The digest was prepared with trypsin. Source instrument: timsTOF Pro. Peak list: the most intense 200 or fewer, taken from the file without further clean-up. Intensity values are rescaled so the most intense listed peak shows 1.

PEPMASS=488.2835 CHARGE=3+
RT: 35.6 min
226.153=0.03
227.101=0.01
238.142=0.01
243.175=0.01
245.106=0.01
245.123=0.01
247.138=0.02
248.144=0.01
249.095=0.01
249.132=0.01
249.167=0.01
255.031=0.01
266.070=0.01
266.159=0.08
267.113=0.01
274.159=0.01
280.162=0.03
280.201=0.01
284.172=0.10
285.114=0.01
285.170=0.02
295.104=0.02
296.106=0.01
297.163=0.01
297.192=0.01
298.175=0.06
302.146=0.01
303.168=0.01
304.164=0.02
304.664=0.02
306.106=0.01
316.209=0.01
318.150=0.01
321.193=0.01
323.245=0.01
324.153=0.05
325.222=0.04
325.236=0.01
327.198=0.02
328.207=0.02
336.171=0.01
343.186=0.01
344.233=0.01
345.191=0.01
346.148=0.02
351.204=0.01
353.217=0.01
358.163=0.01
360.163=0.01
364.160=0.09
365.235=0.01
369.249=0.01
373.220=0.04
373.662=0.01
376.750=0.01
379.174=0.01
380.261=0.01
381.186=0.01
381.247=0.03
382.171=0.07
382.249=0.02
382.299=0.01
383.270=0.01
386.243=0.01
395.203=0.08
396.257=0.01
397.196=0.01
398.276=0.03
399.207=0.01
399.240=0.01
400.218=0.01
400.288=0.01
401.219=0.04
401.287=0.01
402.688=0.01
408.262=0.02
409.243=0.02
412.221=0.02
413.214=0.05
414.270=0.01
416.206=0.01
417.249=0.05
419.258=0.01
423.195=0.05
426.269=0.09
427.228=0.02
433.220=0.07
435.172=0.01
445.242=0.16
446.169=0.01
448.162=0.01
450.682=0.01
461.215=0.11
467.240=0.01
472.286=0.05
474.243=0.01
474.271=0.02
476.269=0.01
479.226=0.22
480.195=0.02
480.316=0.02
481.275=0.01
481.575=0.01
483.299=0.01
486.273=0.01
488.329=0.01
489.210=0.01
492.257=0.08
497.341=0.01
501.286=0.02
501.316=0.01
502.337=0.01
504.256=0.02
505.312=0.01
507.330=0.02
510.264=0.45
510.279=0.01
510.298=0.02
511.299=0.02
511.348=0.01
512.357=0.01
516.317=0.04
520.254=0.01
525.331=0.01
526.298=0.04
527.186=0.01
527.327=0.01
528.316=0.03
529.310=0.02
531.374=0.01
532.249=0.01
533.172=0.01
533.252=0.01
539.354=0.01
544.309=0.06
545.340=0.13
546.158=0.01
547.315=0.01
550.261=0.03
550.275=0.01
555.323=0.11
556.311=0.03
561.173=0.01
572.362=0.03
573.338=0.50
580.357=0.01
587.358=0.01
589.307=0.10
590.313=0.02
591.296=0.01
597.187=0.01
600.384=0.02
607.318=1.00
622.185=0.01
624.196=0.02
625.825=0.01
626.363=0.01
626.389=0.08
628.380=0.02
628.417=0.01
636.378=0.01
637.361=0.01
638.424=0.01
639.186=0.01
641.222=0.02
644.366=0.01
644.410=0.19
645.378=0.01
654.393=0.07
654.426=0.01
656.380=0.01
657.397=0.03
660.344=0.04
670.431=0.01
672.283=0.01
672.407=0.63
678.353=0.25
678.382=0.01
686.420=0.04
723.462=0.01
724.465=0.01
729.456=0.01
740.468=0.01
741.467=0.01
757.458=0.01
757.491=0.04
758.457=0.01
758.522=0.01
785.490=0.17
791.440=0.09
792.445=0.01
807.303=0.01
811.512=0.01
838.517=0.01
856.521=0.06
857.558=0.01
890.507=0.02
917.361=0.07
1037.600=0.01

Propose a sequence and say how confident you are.
KPTVFVLAPPEHK [secure]

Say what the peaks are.
284.172 y2; 413.214 y3; 510.264 y4; 607.318 y5; 304.164 y5(2+); 678.353 y6; 791.440 y7; 890.507 y8; 226.153 b2; 327.198 b3; 426.269 b4; 573.338 b5; 672.407 b6; 785.490 b7; 856.521 b8; 266.159 y2-H2O; 395.203 y3-H2O; 492.257 y4-H2O; 589.307 y5-H2O; 660.344 y6-H2O; 510.279 y9-H2O(2+); 408.262 b4-H2O; 409.243 b4-NH3; 555.323 b5-H2O; 556.311 b5-NH3; 654.393 b6-H2O; 838.517 b8-H2O; 398.276 a4; 545.340 a5; 644.410 a6; 757.491 a7; 227.101 int(PE); 298.175 int(PTV); 324.153 int(PPE); 346.148 int(PEH-H2O); 364.160 int(PEH); 381.247 int(VLAP); 445.242 int(PTVF); 461.215 int(PPEH); 544.309 int(PTVFV); 657.397 int(PTVFVL); 590.313 y5-H2O+i; 792.445 y7+i

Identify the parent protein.
Ig-like domain-containing protein (A0A8C2AY53, Cyprinus carpio), residues 368 to 380 (shared; other genes: 9).

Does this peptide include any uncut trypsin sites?
None were missed.